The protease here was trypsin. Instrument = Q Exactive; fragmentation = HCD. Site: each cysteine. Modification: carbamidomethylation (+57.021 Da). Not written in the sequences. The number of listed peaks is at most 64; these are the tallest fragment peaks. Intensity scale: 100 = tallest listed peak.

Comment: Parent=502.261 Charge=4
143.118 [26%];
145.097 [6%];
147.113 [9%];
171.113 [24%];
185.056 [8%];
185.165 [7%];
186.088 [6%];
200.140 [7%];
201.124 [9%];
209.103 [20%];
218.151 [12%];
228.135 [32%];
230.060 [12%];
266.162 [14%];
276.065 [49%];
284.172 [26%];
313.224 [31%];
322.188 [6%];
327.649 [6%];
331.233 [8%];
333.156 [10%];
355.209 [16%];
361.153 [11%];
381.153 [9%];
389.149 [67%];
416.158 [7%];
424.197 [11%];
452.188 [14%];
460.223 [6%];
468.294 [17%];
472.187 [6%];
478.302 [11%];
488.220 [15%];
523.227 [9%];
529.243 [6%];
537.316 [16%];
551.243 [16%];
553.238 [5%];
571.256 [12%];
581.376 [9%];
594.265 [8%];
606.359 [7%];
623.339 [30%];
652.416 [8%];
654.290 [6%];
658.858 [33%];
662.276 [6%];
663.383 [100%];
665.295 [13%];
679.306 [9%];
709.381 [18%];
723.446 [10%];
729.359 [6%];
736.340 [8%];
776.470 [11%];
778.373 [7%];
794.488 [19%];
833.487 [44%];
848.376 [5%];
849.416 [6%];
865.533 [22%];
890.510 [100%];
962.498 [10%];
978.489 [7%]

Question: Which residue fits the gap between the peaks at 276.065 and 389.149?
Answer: The difference is 113.084, which corresponds to leucine or isoleucine (L/I), residue mass 113.084.

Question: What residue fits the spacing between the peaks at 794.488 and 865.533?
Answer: The gap amounts to 71.045; the matching residue is alanine (A) at residue mass 71.037.

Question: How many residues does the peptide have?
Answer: The peptide is 20 residues long.

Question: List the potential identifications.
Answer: CDLVTTAGDAHAAAALLAHK
Confidence: near certain, 99%

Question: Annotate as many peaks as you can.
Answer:
- 389.149: b3
- 276.065: b2
- 658.858: y14^2+
- 623.339: y13^2+
- 284.172: y2
- 865.533: y9
- 794.488: y8
- 709.381: y15^2+
- 468.294: y4
- 537.316: y11^2+
- 355.209: y3
- 488.220: b4
- 266.162: y2-H2O
- 571.256: b11^2+
- 361.153: a3
- 723.446: y7
- 581.376: y5
- 147.113: y1
- 381.153: GDAH internal
- 652.416: y6
- 460.223: a4
- 322.188: LAH internal
Likely co-fragmented peptide: LDYHISVQNMMR [z=3] - b4 529.243, y4 551.243, y5 679.306, b6 729.359, y6 778.373, y8 978.489